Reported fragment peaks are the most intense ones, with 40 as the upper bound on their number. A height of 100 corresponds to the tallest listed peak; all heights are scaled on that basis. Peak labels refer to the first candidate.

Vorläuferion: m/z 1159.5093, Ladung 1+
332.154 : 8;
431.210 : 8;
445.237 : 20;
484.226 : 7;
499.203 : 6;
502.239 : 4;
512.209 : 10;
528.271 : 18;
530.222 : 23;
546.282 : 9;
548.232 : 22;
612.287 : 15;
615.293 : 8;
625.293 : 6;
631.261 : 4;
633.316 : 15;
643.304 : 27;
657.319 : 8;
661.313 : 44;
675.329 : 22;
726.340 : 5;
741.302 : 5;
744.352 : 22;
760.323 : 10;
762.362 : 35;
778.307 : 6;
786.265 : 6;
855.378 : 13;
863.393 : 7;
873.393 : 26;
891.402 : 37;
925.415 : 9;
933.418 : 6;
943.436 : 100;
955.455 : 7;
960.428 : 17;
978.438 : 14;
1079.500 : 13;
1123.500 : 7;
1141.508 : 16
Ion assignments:
m/z 499.20: y4+
m/z 612.29: y5+ +I
m/z 943.44: y8+ +PSF
m/z 548.23: b5+
m/z 661.31: b6+ +I
m/z 762.36: b7+ +T
m/z 891.40: b8+ +E
m/z 978.44: b9+ +S
m/z 925.42: y8-H2O+
m/z 530.22: b5-H2O+
m/z 643.30: b6-H2O+
m/z 744.35: b7-H2O+
m/z 873.39: b8-H2O+
m/z 960.43: b9-H2O+
m/z 633.32: a6+
m/z 1141.51: precursor-H2O+
m/z 332.15: PSF internal
m/z 431.21: ITES internal
m/z 445.24: PSFI internal
m/z 546.28: PSFIT internal
m/z 675.33: PSFITE internal
Best hit: SEPSFITESY (0.99)
PTMs: none
Calculated mass: 1158.5081 Da
Error: -5.2 ppm
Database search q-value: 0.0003
Source protein: Protein C-ets-1 (ETS1, P14921)
Position in protein: 176-185
Species: Homo sapiens
Observed mass: 1158.502 Da
Order not fixed by the main ion series: S1-E2, P3-F5

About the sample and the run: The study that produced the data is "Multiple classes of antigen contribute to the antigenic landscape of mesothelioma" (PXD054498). This sample is of Homo sapiens origin. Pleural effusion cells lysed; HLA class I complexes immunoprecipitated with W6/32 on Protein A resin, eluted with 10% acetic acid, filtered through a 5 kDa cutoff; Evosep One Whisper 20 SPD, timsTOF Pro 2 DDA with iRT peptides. Experimental condition: material: pleural effusion cells; clinical group: epithelioid malignant pleural mesothelioma; extract: HLA class I peptides (W6/32 immunoprecipitation). The peptides were not produced by a protease digestion step. Acquisition was done on Bruker Daltonics timsTOF series.